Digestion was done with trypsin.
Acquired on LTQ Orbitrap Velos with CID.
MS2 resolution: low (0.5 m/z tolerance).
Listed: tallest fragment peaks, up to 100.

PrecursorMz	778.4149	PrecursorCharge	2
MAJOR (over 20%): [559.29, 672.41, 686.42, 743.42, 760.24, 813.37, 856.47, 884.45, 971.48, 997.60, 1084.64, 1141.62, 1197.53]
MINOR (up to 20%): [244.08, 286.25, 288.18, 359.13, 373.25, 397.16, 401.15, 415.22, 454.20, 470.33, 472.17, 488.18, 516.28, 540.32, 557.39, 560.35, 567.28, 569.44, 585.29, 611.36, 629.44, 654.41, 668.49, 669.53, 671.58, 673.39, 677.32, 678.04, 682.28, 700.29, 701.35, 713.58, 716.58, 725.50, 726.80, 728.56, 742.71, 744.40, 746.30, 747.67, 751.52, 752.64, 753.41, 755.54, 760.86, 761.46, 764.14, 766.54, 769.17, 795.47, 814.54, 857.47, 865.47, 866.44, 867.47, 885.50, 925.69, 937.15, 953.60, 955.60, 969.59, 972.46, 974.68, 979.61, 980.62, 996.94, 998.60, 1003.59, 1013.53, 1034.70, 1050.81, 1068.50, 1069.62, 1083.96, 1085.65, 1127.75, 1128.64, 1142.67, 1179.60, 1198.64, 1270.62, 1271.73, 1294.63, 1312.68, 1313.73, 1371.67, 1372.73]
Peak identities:
y(2) +PK 244.08
y(3) +D 359.13
y(4) +E 488.18
y(5) +A 559.29
y(6) +L 672.41
y(7) +A 743.42
y(8) +I 856.47
y(9) +D 971.48
y(10) +I 1084.64
y(11) +G 1141.62
y(12) +E 1270.62
y(13) +T 1371.67
y(13)²⁺ 686.42
b(3) +AIT 286.25
b(4) +E 415.22
b(5) +G 472.17
b(6) +I 585.29
b(7) +D 700.29
b(8) +I 813.37
b(9) +A 884.45
b(10) +L 997.60
b(11) +A 1068.50
b(12) +E 1197.53
b(13) +D 1312.68
y(6)-H2O 654.41
b(4)-H2O 397.16
b(5)-H2O 454.20
b(6)-H2O 567.28
b(7)-H2O 682.28
b(8)-H2O 795.47
b(9)-H2O 866.44
b(10)-H2O 979.61
b(12)-H2O 1179.60
b(13)-H2O 1294.63
a(6) 557.39
prec-H2O²⁺ 769.17
y(5) iso1 560.35
y(6) iso1 673.39
b(7) iso1 701.35
y(7) iso1 744.40
b(8) iso1 814.54
y(8) iso1 857.47
b(9)-H2O iso1 867.47
b(9) iso1 885.50
y(9) iso1 972.46
b(10)-H2O iso1 980.62
b(10) iso1 998.60
b(11) iso1 1069.62
y(10) iso1 1085.65
y(11) iso1 1142.67
b(12) iso1 1198.64
y(12) iso1 1271.73
b(13) iso1 1313.73
y(13) iso1 1372.73
Top hit: AITEGIDIALAEDPK 0.99
PTMs: none; Share of listed intensity explained: 82%; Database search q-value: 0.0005; Stretches of unproven order: A1-I2, P14-K15